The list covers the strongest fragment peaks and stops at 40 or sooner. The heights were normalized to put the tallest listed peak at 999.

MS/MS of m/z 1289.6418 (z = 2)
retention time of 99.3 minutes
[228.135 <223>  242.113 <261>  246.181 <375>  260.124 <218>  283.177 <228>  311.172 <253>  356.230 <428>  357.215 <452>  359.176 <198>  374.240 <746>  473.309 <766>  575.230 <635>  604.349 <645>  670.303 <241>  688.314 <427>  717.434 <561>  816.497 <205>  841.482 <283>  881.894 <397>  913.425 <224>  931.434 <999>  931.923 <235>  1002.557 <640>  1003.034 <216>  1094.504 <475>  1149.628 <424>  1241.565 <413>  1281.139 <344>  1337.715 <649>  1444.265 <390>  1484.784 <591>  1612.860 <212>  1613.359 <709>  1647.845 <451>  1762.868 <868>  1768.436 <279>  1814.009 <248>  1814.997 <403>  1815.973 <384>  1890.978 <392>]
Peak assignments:
246.181	y2 +VK
374.240	y3 +Q
473.309	y4 +V
604.349	y5 +M
717.434	y6 +L
816.497	y7 +V
1002.557	y9 +GE
1149.628	y10 +F
1337.715	y12 +ST
1484.784	y13 +F
1647.845	y14 +Y
1762.868	y15 +D
1890.978	y16 +K
575.230	b5
688.314	b6 +L
931.434	b8 +KD
1094.504	b9 +Y
1241.565	b10 +F
881.894	b15(2+)
356.230	y3-H2O
357.215	y3-NH3
670.303	b6-H2O
913.425	b8-H2O
1281.139	parent-NH3(2+)
228.135	internal VQ
359.176	internal MVQ
Best candidate: TTEQDLKDYFSTFGEVLMVQVK
How sure: 0.99
Modified residues: none | Elemental formula: C116H180N26O38S | Monoisotopic mass: 2577.2673 Da | Error: +0.7 ppm | Matched intensity: 75% | Cleavages seen: 14 of 21 | Source protein: TAR DNA-binding protein 43 (Tardbp, Q921F2) | Position in protein: 115-136 | Neutral mass: 2577.269 Da | Order not fixed by the main ion series: T1-D5, S11-T12, G14-E15, V21-K22

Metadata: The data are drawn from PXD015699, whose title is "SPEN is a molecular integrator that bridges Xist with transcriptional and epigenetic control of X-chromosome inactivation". Sample species: Mus musculus. Experimental condition: material: nuclear extract; extract: GFP-trap immunoprecipitate. Proteins were subjected to digestion with trypsin. The instrument was Q Exactive HF-X, and the fragmentation method was HCD.